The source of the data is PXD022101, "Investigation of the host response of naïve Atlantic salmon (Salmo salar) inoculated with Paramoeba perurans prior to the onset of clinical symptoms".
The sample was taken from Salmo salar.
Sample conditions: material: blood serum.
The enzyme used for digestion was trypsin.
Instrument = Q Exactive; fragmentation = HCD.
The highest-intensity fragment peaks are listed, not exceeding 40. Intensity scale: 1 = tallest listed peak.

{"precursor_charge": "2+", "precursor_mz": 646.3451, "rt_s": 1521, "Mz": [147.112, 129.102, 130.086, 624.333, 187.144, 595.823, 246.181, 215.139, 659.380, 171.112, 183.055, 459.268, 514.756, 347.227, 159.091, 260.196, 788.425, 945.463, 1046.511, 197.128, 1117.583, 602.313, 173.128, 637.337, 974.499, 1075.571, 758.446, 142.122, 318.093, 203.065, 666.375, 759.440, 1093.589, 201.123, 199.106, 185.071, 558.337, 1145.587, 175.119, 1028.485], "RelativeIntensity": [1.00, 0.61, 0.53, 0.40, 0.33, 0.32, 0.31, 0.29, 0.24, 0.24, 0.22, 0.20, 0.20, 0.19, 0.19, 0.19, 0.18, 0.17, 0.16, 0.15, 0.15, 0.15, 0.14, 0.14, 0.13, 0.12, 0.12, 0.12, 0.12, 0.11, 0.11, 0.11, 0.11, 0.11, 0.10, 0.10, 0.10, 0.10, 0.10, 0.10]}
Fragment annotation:
mz,ion
147.112,y1
129.102,y1-18
130.086,y1-17
595.823,y11(2+)
246.181,y2
171.112,a2
347.227,y3
945.463,b9
1046.511,b10
1117.583,a11
173.128,internal TV-28
637.337,prec-18(2+)
1075.571,y10-18
1093.589,y10
201.123,internal TV
199.106,b2
1145.587,b11
Putative IDs:
1. TPGQELPTVTVK + a sodium ion in place of a proton (+21.982 Da) (site open)	0.40
Neutral mass: 1290.676 Da